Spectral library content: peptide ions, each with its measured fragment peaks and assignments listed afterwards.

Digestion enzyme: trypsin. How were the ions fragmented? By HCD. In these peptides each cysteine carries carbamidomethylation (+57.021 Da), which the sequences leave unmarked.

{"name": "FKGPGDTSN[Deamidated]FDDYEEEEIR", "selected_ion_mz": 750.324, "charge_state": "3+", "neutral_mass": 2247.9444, "productMz": [110.071,120.081,129.103,136.076,147.113,158.092,175.119,177.102,203.066,205.097,213.111,213.123,235.108,241.082,243.108,251.103,259.092,263.102,265.118,270.108,276.171,288.203,293.113,303.661,320.124,327.129,370.123,378.129,410.168,417.246,428.176,512.739,514.297,528.277,546.289,563.331,582.294,602.293,614.291,630.235,657.320,675.331,686.399,703.340,708.365,722.374,768.350,772.356,786.364,790.370,804.374,905.400,911.968,965.504,967.436,1007.354,1052.460,1082.463,1179.477,1197.493,1265.509,1282.524,1344.545,1345.549], "abundance": [7.6,52.4,47.1,61.1,3.9,3.8,38.3,3.9,7.0,4.4,12.0,50.2,19.4,13.6,4.5,14.1,9.7,10.9,6.9,7.4,18.1,38.3,3.8,6.1,4.3,12.5,4.1,16.2,3.8,19.6,3.6,3.7,7.8,7.4,43.9,21.0,6.2,10.7,3.7,4.2,15.0,91.5,3.8,4.1,8.6,8.7,3.8,7.8,24.3,9.8,100.0,23.6,7.0,18.0,43.0,4.2,4.0,34.8,8.4,39.2,3.8,14.4,3.7,3.8], "assignment": ["","imm(F)","","imm(Y)","","y1-NH3","y1","","internal SN[Deamidated]","","","","internal N[Deamidated]F-CO","internal EE-H2O","","","internal EE","internal N[Deamidated]F","internal YE-CO","internal PGD","b2","y2","internal YE","","","internal GPGD","","internal N[Deamidated]FD","","y3","","","","y4-H2O","y4","","","b6","","","y5-H2O","y5","","b7","","","","b8-H2O","y6-H2O","b8","y6","b9","","","y7","","b10","y8","y9-H2O","y9","","b12","",""]}
Posterior probability: 0.98